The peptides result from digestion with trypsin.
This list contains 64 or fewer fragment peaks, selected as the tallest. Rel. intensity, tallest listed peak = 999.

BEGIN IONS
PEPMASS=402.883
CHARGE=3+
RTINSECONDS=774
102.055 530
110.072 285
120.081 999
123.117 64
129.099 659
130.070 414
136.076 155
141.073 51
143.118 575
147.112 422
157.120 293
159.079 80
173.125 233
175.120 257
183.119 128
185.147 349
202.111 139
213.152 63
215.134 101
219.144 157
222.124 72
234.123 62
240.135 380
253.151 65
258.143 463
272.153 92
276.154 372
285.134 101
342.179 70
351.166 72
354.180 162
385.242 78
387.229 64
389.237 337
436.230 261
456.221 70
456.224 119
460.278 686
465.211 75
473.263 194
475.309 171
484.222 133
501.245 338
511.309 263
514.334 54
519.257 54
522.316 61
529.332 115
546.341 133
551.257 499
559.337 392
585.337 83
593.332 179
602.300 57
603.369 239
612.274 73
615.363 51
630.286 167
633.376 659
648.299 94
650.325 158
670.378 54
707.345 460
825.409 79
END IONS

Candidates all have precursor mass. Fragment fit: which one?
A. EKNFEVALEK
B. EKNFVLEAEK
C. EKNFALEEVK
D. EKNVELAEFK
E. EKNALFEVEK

(A)

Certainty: 99%
Peak assignments:
m/z 120.081: imm(F)
m/z 460.278: y4
m/z 102.055: a1
m/z 258.143: b2
m/z 147.112: y1
m/z 130.070: y2-NH3 2+
m/z 559.337: y5
m/z 240.135: b2-H2O
m/z 276.154: y2
m/z 501.245: b4-H2O
m/z 389.237: y3
m/z 630.286: b5-H2O
m/z 354.180: b3-H2O
m/z 648.299: b5
m/z 670.378: y6-H2O
m/z 519.257: b4